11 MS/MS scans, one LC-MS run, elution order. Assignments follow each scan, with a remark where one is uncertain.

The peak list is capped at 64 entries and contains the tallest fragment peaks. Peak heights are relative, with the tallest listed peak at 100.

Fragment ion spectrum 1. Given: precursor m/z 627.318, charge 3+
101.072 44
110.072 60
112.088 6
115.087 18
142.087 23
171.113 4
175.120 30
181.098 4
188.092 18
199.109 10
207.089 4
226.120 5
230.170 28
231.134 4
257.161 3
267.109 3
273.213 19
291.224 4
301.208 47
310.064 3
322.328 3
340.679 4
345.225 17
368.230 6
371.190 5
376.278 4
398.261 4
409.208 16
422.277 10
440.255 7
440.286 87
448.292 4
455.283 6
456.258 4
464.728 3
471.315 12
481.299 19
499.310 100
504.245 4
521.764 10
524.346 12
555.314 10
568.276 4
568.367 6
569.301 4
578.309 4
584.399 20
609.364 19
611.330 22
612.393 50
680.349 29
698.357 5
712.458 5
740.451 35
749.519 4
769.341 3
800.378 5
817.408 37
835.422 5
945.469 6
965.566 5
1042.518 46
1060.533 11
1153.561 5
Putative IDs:
- [+229.1629]-APTIQPQHS[+79.9663]HEAVR, 99%
Calculated monoisotopic mass: 1878.9305 Da | Matched intensity: 70% | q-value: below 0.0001 | Stretches of unproven order: P6-Q7, H8-S9, H10-E11, A12-V13
Fragment matches: 175.12 = y1 | 345.23 = y3 | 611.33 = y5 | 301.21 = b1 | 398.26 = b2 | 499.31 = b3 | 612.39 = b4 | 740.45 = b5 | 965.57 = b7 | 257.16 = y2-17 | 456.26 = y4-18 | 680.35 = y6-98 | 340.68 = y6-98^2 | 817.41 = y7-98 | 409.21 = y7-98^2 | 945.47 = y8-98 | 1042.52 = y9-98 | 521.76 = y9-98^2 | 481.30 = b3-18 | 273.21 = a1 | 471.32 = a3 | 584.40 = a4 | 712.46 = a5 | 171.11 = internal AV | 181.10 = internal PT-18 | 199.11 = internal PT | 226.12 = internal QP | 267.11 = internal HE | 440.26 = internal PTIQ | 101.07 = imm Q | 110.07 = imm H | 112.09 = imm R-17 | 230.17 = tag ion

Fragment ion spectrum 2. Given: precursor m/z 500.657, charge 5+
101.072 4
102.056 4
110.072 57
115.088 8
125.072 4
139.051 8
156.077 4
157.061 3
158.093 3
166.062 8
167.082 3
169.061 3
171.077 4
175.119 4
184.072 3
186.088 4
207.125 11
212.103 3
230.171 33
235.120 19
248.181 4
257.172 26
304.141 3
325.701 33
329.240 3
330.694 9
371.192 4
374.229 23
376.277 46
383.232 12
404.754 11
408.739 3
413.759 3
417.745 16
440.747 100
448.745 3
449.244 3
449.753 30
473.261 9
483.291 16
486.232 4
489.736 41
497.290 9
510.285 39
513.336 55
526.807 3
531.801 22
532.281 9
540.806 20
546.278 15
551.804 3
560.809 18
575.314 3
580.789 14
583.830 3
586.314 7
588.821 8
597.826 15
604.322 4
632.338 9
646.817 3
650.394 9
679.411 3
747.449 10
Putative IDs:
- [+229.1629]-VRPNS[+79.9663]DLSNSTGQSPHHK[+229.1629], 99%
Calculated monoisotopic mass: 2498.2433 Da | Matched intensity: 76% | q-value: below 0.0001 | Stretches of unproven order: R2-D6, S8-N9, G12-Q13
Fragment matches: 376.28 = y1 | 513.34 = y2 | 257.17 = y2^2 | 650.39 = y3 | 325.70 = y3^2 | 747.45 = y4 | 374.23 = y4^2 | 417.75 = y5^2 | 510.29 = y7^2 | 560.81 = y8^2 | 604.32 = y9^2 | 329.24 = b1 | 489.74 = b6^2 | 546.28 = b7^2 | 646.82 = b9^2 | 408.74 = y5-18^2 | 473.26 = y6-17^2 | 551.80 = y8-18^2 | 679.41 = b4-17 | 383.23 = b5-98^2 | 440.75 = b6-98^2 | 497.29 = b7-98^2 | 540.81 = b8-98^2 | 580.79 = b8-18^2 | 597.83 = b9-98^2 | 158.09 = internal GQ-28 | 186.09 = internal GQ | 207.13 = internal PH-28 | 212.10 = internal PN | 235.12 = internal PH | 101.07 = imm Q | 110.07 = imm H | 230.17 = tag ion

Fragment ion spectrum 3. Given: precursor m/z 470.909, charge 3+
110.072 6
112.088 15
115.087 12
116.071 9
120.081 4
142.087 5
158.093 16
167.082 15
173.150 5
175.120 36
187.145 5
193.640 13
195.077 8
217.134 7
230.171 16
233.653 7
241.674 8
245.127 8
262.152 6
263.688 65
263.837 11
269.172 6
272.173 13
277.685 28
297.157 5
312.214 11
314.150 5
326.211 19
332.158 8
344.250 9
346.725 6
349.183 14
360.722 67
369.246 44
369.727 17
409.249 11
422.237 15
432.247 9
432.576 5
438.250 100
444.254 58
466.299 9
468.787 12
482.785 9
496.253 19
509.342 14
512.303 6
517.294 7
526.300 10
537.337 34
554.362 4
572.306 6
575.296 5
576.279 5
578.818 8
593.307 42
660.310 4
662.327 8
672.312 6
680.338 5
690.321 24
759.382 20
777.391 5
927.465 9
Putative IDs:
- [+229.1629]-RPAPS[+79.9663]PFSSR, 99%
Calculated monoisotopic mass: 1409.7020 Da | Matched intensity: 55% | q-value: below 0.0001 | Stretches of unproven order: P2-A3
Fragment matches: 175.12 = y1 | 262.15 = y2 | 349.18 = y3 | 496.25 = y4 | 593.31 = y5 | 297.16 = y5^2 | 193.64 = b1^2 | 554.36 = b3 | 277.69 = b3^2 | 326.21 = b4^2 | 158.09 = y1-17 | 245.13 = y2-17 | 332.16 = y3-17 | 576.28 = y5-17 | 662.33 = y6-98 | 759.38 = y7-98 | 927.47 = y9-98 | 466.30 = b2-17 | 233.65 = b2-17^2 | 537.34 = b3-17 | 269.17 = b3-17^2 | 360.72 = b5-98^2 | 409.25 = b6-98^2 | 482.79 = b7-98^2 | 526.30 = b8-98^2 | 438.25 = parent-98^3 | 112.09 = imm R-17 | 120.08 = imm F | 230.17 = tag ion

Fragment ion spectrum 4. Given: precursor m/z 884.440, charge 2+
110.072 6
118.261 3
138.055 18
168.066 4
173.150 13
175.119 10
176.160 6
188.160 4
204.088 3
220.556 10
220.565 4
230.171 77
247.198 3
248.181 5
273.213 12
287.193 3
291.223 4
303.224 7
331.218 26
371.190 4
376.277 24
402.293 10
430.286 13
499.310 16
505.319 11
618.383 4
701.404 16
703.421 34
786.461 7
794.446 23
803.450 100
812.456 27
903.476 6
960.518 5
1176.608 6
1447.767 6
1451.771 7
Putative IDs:
- [+229.1629]-TVS[+79.9663]FSSM[+15.9949]PTEK[+229.1629], 80%
- [+229.1629]-TVSFS[+79.9663]SM[+15.9949]PTEK[+229.1629], 10%
- [+229.1629]-TVSFSS[+79.9663]M[+15.9949]PTEK[+229.1629], 5%
Fragment matches (best match): 376.28 = y1 | 505.32 = y2 | 703.42 = y4 | 331.22 = b1 | 430.29 = b2 | 786.46 = y5-64 | 960.52 = y7-64 | 499.31 = b3-98 | 303.22 = a1 | 402.29 = a2 | 230.17 = tag ion

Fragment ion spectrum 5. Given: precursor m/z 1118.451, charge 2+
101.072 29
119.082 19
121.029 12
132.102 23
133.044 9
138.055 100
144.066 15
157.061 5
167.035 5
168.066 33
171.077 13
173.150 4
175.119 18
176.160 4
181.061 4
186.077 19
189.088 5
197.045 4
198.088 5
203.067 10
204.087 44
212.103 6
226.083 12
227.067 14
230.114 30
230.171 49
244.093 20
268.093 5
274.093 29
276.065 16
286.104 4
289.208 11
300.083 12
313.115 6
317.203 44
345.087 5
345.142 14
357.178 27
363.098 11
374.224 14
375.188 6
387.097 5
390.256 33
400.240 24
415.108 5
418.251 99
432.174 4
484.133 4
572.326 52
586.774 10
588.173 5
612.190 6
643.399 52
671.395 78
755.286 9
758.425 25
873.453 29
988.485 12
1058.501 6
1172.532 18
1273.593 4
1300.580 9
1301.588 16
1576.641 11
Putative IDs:
- [+229.1629]-STPGVSDDS[+79.9663]DQC[+57.0215]DSTQDI, 90%
- [+229.1629]-STPGVSDDSDQC[+57.0215]DS[+79.9663]TQDI, 5%
Calculated monoisotopic mass: 2234.8725 Da | Matched intensity: 54% | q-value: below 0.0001 | Stretches of unproven order: P3-G4, S9-T15, Q16-D17
Fragment matches (best match): 132.10 = y1 | 375.19 = y3 | 317.20 = b1 | 418.25 = b2 | 572.33 = b4 | 671.40 = b5 | 758.43 = b6 | 873.45 = b7 | 988.49 = b8 | 357.18 = y3-18 | 400.24 = b2-18 | 1172.53 = b10-98 | 1300.58 = b11-98 | 289.21 = a1 | 390.26 = a2 | 643.40 = a5 | 345.09 = internal C[+57.0215]DS-18 | 345.14 = internal TQD | 363.10 = internal C[+57.0215]DS | 432.17 = internal DSTQ | 101.07 = imm Q | 133.04 = imm C(cam) | 230.17 = tag ion

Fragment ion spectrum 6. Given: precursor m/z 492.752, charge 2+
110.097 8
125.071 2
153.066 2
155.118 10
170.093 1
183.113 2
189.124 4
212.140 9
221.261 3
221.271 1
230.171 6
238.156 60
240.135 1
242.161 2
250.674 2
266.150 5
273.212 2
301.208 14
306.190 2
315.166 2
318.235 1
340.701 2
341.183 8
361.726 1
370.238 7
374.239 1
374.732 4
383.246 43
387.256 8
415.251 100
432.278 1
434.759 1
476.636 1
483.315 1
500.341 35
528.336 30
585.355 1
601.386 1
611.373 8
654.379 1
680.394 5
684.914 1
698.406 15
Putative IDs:
- [+229.1629]-ANIT[+79.9663]SLG, 75%
- [+229.1629]-ANITS[+79.9663]LG, 20%
Fragment matches (best match): 189.12 = y2 | 301.21 = b1 | 415.25 = b2 | 528.34 = b3 | 611.37 = b4-98 | 698.41 = b5-98 | 273.21 = a1 | 387.26 = a2 | 500.34 = a3 | 230.17 = tag ion

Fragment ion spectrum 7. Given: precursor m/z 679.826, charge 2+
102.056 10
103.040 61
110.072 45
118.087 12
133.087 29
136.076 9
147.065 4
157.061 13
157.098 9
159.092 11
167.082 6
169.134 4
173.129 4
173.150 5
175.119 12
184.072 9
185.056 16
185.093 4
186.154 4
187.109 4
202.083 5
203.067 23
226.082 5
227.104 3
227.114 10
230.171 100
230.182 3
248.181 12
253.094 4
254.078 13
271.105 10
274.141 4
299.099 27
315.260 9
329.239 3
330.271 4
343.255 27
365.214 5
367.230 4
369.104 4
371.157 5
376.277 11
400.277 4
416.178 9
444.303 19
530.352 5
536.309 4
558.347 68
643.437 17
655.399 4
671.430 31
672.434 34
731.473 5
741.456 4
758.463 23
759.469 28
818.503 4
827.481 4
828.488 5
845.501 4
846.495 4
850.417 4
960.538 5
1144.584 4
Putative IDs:
- [+229.1629]-LTNLSSNS[+79.9663]DV, 95%
Calculated monoisotopic mass: 1357.6329 Da | Matched intensity: 39% | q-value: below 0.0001 | Stretches of unproven order: N7-D9
Fragment matches: 118.09 = y1 | 343.26 = b1 | 444.30 = b2 | 558.35 = b3 | 671.43 = b4 | 758.46 = b5 | 845.50 = b6 | 416.18 = y4-98 | 827.48 = b6-18 | 315.26 = a1 | 530.35 = a3 | 643.44 = a4 | 230.17 = tag ion

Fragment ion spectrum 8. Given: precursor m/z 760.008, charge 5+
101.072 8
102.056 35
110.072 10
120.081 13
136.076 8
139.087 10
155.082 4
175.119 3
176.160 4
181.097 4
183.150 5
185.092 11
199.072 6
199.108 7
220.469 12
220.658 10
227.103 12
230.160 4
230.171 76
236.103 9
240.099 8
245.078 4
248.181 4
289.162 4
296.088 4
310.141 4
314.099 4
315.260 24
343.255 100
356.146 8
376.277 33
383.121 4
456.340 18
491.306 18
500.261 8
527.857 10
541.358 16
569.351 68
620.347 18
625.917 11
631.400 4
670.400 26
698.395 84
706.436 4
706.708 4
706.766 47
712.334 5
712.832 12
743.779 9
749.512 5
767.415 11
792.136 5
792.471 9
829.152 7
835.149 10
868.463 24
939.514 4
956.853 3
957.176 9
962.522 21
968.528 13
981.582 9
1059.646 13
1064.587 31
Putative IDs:
- [+229.1629]-LPEEPS[+79.9663]SEDEQQPEK[+229.1629]K[+229.1629]LPVTFEDK[+229.1629], 55%
- [+229.1629]-LPEEPSS[+79.9663]EDEQQPEK[+229.1629]K[+229.1629]LPVTFEDK[+229.1629], 45%
Fragment matches (best match): 376.28 = y1 | 491.31 = y2 | 620.35 = y3 | 767.42 = y4 | 868.46 = y5 | 1064.59 = y7 | 631.40 = y10^3 | 1059.65 = y12^2 | 706.77 = y12^3 | 792.14 = y14^3 | 835.15 = y15^3 | 343.26 = b1 | 569.35 = b3 | 698.40 = b4 | 315.26 = a1 | 541.36 = a3 | 670.40 = a4 | 199.11 = internal PE-28 | 227.10 = internal PE | 245.08 = internal ED | 356.15 = internal PEE | 101.07 = imm Q | 102.06 = imm E | 120.08 = imm F | 230.17 = tag ion | 792.47 = y14^3 isotope

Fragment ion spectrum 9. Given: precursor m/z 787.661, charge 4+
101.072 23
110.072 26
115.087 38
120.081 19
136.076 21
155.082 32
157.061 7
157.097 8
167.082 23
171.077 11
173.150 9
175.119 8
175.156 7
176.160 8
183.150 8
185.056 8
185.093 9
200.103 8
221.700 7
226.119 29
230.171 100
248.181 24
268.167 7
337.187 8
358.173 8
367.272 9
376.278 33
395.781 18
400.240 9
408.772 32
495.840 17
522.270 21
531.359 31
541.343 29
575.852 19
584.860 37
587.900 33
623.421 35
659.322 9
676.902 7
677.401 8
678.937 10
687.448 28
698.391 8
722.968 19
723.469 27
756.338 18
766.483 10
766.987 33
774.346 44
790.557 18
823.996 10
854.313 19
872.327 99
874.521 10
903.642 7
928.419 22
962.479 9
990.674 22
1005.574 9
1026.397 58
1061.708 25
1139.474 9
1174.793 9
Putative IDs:
- [+229.1629]-TS[+79.9663]GSDDPGLSSSTDSAQALASLGK[+229.1629]K[+229.1629], 40%
- [+229.1629]-T[+79.9663]SGSDDPGLSSSTDSAQALASLGK[+229.1629]K[+229.1629], 30%
- [+229.1629]-TSGS[+79.9663]DDPGLSSSTDSAQALASLGK[+229.1629]K[+229.1629], 25%
Fragment matches (best match): 376.28 = y1 | 367.27 = y2^2 | 790.56 = y3 | 395.78 = y3^2 | 903.64 = y4 | 990.67 = y5 | 495.84 = y5^2 | 1061.71 = y6 | 531.36 = y6^2 | 1174.79 = y7 | 587.90 = y7^2 | 623.42 = y8^2 | 687.45 = y9^2 | 722.97 = y10^2 | 766.48 = y11^2 | 824.00 = y12^2 | 874.52 = y13^2 | 872.33 = b6 | 1026.40 = b8 | 1139.47 = b9 | 678.94 = y9-17^2 | 400.24 = b2-98 | 659.32 = b5-98 | 774.35 = b6-98 | 854.31 = b6-18 | 928.42 = b8-98 | 155.08 = internal PG | 200.10 = internal AQ | 268.17 = internal PGL | 358.17 = internal SAQA | 101.07 = imm Q | 230.17 = tag ion | 723.47 = y10^2 isotope

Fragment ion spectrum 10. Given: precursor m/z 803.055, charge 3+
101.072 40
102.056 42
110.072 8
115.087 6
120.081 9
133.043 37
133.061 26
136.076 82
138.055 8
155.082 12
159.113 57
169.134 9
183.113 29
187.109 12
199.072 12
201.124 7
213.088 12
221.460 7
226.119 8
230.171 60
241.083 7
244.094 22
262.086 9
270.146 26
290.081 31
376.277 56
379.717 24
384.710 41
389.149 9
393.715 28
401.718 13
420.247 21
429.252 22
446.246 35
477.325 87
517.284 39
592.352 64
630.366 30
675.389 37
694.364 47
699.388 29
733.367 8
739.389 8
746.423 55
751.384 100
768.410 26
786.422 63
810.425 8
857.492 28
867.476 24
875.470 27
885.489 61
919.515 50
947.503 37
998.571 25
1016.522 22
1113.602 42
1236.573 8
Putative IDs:
- [+229.1629]-SEALS[+79.9663]SVLDQEEAM[+15.9949]DTK[+229.1629], 75%
- [+229.1629]-SEALSS[+79.9663]VLDQEEAM[+15.9949]DTK[+229.1629], 25%
Fragment matches (best match): 376.28 = y1 | 477.33 = y2 | 592.35 = y3 | 739.39 = y4 | 810.43 = y5 | 446.25 = b2 | 517.28 = b3 | 630.37 = b4 | 675.39 = y4-64 | 746.42 = y5-64 | 875.47 = y6-64 | 699.39 = b5-98 | 786.42 = b6-98 | 885.49 = b7-98 | 998.57 = b8-98 | 1113.60 = b9-98 | 101.07 = imm Q | 102.06 = imm E | 230.17 = tag ion

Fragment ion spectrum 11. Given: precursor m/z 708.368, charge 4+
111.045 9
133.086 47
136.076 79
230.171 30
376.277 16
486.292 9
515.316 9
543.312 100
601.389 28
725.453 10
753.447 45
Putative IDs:
- [+229.1629]-AGAGGPLYGDGYGFRLPPSS[+79.9663]PQK[+229.1629], 35%
- [+229.1629]-AGAGGPLYGDGY[+79.9663]GFRLPPSSPQK[+229.1629], 10%
- [+229.1629]-AGAGGPLYGDGYGFRLPPS[+79.9663]SPQK[+229.1629], 10%
- [+229.1629]-AGAGGPLY[+79.9663]GDGYGFRLPPSSPQK[+229.1629], 5%
- something else, 40%
Fragment matches (best match): 376.28 = y1 | 601.39 = y3 | 486.29 = b4 | 543.31 = b5 | 753.45 = b7 | 515.32 = a5 | 725.45 = a7 | 136.08 = imm Y | 230.17 = tag ion

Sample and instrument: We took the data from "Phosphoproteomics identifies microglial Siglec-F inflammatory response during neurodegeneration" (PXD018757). The sample comes from Mus musculus. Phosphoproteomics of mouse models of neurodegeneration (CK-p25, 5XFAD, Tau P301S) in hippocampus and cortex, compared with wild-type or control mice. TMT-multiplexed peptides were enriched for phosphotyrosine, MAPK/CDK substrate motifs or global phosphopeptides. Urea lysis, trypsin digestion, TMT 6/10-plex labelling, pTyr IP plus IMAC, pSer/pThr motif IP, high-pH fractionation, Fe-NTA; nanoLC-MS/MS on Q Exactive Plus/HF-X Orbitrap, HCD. The sample: method: TMT labelled, phosphopeptide enrichment, LC-MS/MS. Digestion was done with trypsin. How were the ions fragmented? By HCD.